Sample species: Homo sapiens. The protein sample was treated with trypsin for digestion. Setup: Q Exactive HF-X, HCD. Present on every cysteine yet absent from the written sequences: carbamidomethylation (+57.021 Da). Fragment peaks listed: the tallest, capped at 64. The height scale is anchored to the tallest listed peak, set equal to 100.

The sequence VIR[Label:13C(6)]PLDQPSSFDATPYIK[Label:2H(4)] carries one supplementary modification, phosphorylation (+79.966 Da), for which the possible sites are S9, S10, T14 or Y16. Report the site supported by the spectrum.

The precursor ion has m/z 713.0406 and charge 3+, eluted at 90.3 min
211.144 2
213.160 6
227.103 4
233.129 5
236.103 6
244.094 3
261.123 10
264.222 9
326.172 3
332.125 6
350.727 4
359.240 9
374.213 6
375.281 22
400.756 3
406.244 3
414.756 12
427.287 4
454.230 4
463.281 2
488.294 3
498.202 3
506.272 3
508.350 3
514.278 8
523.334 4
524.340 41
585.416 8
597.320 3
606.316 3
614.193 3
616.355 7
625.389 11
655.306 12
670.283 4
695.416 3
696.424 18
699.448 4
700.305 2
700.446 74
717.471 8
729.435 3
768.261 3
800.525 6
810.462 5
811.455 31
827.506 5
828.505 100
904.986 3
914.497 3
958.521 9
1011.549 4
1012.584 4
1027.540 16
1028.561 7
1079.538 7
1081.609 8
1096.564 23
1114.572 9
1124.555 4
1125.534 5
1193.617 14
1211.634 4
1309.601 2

Putting the modification on S10 matches b9+ at 1012.584 and y9+ at 1125.534; putting it on S9 does not. Compatible with y5+ at 625.389, y6+ at 696.424 and y7+ at 811.455: S10. Not compatible: T14. When tested against y4+ at 524.340, y6+ at 696.424 and y7+ at 811.455, the placement at S10 holds and the placement at Y16 does not. The site is S10, and the peptide is written VIR[Label:13C(6)]PLDQPSS[Phospho]FDATPYIK[Label:2H(4)].

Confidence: fairly high
Matched peaks: 828.505 [b7+] | 700.446 [b6+] | 524.340 [y4+] | 811.455 [y7+] | 375.281 [b3+] | 696.424 [y6+] | 1027.540 [y9-H3PO4+] | 655.306 [y11++] | 414.756 [b7++] | 625.389 [y5+] | 261.123 [PY internal] | 1114.572 [y10-H3PO4+] | 264.222 [y2+] | 958.521 [y8+] | 1081.609 [b10-H3PO4+] | 585.416 [b5+] | 514.278 [y9-H3PO4++] | 213.160 [b2+] | 233.129 [PY-CO internal] | 1125.534 [y9+] | 454.230 [PLDQ internal] | 1012.584 [b9+] | 1211.634 [y11-H3PO4+] | 350.727 [b6++] | 427.287 [y3+] | 488.294 [R[Label:13C(6)]PLD internal] | 326.172 [PLD internal] | 606.316 [y11-H3PO4++] | 406.244 [b7-NH3++] | 244.094 [DQ internal] | 463.281 [b8++] | 1309.601 [y11+] | 211.144 [PL internal]